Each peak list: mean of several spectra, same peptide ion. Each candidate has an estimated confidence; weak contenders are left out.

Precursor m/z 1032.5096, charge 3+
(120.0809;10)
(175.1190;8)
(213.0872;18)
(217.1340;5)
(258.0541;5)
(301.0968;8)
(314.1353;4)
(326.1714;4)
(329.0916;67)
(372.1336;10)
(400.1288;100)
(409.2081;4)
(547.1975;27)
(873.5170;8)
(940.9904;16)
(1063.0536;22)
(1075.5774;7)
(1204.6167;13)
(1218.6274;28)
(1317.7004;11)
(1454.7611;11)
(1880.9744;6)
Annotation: 400.1288: b4 | 329.0916: b3 | 1218.6274: y23^2 | 547.1975: b5 | 1063.0536: y20^2 | 213.0872: internal PD | 940.9904: y18^2 | 1204.6167: y12 | 1454.7611: y14 | 1317.7004: y13 | 120.0809: imm. F | 372.1336: a4 | 175.1190: y1 | 873.5170: y9 | 301.0968: a3 | 1075.5774: y11 | 1880.9744: y18 | 258.0541: b2 | 326.1714: internal LPD | 409.2081: internal PDVP | 314.1353: internal PDT
Potential peptides:
- C(+39.99)NAAFLPDVPFPDTLHLESDLATALAASR | good, 90%
PTMs: cyclised carbamidomethylation on C1
Calculated monoisotopic mass: 3094.5070 Da
Share of listed intensity explained: 99%
Protein: Glycerol-3-phosphate dehydrogenase [NAD(P)+] (gpsA, P0A6S7)
Residues: 49-77
Protein's organism: Escherichia coli
Order taken from the database: C1-N2, P7-V9, P10-F11, P12-L15, S19-D20, L21-S28

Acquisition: The biological material was derived from Escherichia coli. Fragmentation used: HCD.